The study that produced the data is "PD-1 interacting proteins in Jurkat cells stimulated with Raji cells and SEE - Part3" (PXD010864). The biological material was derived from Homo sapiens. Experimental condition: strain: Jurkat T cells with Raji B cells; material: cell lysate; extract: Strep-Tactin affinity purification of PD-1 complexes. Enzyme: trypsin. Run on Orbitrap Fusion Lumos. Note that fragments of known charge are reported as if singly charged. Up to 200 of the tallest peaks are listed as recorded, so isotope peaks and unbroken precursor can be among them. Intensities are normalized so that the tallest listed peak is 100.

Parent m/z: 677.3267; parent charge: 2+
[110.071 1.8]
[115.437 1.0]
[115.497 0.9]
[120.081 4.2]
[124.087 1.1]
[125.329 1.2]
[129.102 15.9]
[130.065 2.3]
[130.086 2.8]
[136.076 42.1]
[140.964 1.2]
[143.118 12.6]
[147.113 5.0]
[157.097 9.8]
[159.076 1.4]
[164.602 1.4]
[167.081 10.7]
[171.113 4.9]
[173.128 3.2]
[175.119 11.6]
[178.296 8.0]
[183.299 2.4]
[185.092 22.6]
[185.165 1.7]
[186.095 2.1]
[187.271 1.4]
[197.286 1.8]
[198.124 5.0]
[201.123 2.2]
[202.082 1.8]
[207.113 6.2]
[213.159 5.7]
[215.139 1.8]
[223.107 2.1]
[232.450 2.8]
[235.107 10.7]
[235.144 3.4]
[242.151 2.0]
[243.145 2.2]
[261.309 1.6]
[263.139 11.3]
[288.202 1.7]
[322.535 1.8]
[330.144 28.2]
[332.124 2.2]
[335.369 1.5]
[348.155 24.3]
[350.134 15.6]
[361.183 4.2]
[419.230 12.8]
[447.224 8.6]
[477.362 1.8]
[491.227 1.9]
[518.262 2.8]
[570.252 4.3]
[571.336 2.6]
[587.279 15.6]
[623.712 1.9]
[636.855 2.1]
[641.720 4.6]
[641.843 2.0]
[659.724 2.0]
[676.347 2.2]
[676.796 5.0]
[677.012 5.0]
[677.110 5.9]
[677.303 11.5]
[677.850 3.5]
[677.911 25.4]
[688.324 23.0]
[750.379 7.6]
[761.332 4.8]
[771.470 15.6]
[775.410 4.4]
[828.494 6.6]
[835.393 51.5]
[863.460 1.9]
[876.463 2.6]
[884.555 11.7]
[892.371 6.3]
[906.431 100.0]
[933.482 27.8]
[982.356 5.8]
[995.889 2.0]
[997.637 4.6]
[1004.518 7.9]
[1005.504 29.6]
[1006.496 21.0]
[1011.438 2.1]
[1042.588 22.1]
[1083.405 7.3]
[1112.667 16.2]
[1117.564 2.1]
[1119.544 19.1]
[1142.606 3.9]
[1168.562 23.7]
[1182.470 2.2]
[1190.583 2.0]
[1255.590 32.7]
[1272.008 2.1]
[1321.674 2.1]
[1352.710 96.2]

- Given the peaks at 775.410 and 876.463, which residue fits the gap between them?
  The gap equals 101.053 and corresponds to threonine (T), which has a residue mass of 101.048.

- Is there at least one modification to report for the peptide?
  No, there is none to report.

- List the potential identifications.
  YADAGTVQEMLR - 99%

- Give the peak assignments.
  136.076 is Y immonium; 933.482 is y8; 1119.544 is y10; 350.134 is b3; 587.279 is y11-NH3²⁺; 175.119 is y1; 235.107 is b2; 1004.518 is y9; 207.113 is a2; 775.410 is y6; 876.463 is y7; 332.124 is b3-H2O; 1190.583 is y11; 288.202 is y2

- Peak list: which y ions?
  y1, y2, y6, y7, y8, y9, y10 and y11.